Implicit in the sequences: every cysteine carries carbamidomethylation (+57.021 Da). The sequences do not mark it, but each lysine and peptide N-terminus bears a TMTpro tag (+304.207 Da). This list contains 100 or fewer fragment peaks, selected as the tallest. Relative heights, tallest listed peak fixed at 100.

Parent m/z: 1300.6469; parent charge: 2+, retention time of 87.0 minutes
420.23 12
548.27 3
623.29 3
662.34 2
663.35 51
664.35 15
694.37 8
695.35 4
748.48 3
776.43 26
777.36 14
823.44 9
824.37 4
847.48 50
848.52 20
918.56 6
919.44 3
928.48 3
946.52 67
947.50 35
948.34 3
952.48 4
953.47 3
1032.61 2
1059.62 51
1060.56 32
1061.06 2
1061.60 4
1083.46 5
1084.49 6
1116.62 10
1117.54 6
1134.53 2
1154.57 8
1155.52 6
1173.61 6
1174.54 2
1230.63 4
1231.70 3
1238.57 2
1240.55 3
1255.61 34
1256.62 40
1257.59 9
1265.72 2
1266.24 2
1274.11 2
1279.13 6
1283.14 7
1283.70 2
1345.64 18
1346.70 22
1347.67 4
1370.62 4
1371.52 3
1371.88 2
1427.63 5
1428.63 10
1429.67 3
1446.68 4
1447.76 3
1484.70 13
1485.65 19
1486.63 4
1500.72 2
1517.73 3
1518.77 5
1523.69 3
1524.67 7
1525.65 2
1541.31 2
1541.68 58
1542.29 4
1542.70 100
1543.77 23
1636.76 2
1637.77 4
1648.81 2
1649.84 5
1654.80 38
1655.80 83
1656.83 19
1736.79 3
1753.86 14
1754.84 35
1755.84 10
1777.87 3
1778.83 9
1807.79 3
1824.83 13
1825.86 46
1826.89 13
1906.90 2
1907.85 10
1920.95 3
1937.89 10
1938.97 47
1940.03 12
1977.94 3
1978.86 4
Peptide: DQDIAVIGGGDTAMEEATFLSR
Est. probability: 0.99
Modifications: only the fixed ones | Molecular formula: C104[13C]7H179N27[15N]2O40S | Calculated monoisotopic mass: 2599.2760 Da | Share of listed intensity explained: 56% | Bonds covered: 17 of 21 | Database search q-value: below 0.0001 | Protein match: Thioredoxin reductase (KY5_4053, A0A291QBI7) | Protein positions: 146-167 | Protein's organism: Streptomyces formicae | Order not fixed by the main ion series: T18-R22
Ion assignments:
mz,ion
420.23,b1
548.27,b2
623.29,y5
663.35,b3
664.35,b3 M+1
694.37,y6
695.35,y6 M+1
748.48,a4
776.43,b4
777.36,b4 M+1
823.44,y7
824.37,y7 M+1
847.48,b5
848.52,b5 M+1
918.56,a6
928.48,b6-H2O
946.52,b6
947.50,b6 M+1
952.48,y8
1059.62,b7
1060.56,b7 M+1
1083.46,y9
1116.62,b8
1117.54,b8 M+1
1154.57,y10
1155.52,y10 M+1
1173.61,b9
1174.54,b9 M+1
1230.63,b10
1231.70,b10 M+1
1238.57,y11-NH3
1255.61,y11
1345.64,b11
1370.62,y12
1371.52,y12 M+1
1427.63,y13
1428.63,b12-H2O
1446.68,b12
1447.76,b12 M+1
1484.70,y14
1500.72,b13-NH3
1517.73,b13
1523.69,y15-H2O
1524.67,y15-NH3
1525.65,y15-NH3 M+1
1541.68,y15
1636.76,y16-H2O
1637.77,y16-NH3
1648.81,b14
1654.80,y16
1736.79,y17-NH3
1753.86,y17
1777.87,b15
1807.79,y18-NH3
1824.83,y18
1906.90,b16
1920.95,y19-NH3
1937.89,y19
1977.94,b17
1978.86,b17 M+1

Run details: Derived from Streptomyces formicae. Sample conditions: material: whole-cell biomass; medium: SFM agar; time: 5 days growth. The digestion used trypsin. MS2 spectra: CID, acquired on Orbitrap Eclipse. Low-resolution MS/MS; allow 0.5 m/z on fragment masses.